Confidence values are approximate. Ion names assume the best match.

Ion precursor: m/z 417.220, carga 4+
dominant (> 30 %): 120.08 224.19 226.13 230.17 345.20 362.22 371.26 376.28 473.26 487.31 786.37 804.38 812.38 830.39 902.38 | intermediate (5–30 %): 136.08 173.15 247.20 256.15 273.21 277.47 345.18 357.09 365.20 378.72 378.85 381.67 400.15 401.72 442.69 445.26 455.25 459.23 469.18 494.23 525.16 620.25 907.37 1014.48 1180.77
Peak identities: 376.28: y1 +K[+229.1629], 459.23: y5++, 345.20: b1 +[+229.1629]-D, 473.26: b2 +Q, 902.38: b5 +IYD[+37.9469], 487.31: y2-NH3, 455.25: b2-H2O, 445.26: a2, 120.08: Imm-F, 136.08: Imm-Y, 230.17: tag ion
ID: [+229.1629]-DQIYDIFQK[+229.1629] with a calcium ion in place of two protons (+37.947 Da) (unlocalised)
Confidence in the match: probable
Protein's organism: Canis lupus

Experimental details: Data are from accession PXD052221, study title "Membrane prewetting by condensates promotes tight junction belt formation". Species sampled: Canis lupus familiaris. Digestion protease: trypsin. Instrument | Orbitrap Fusion Lumos.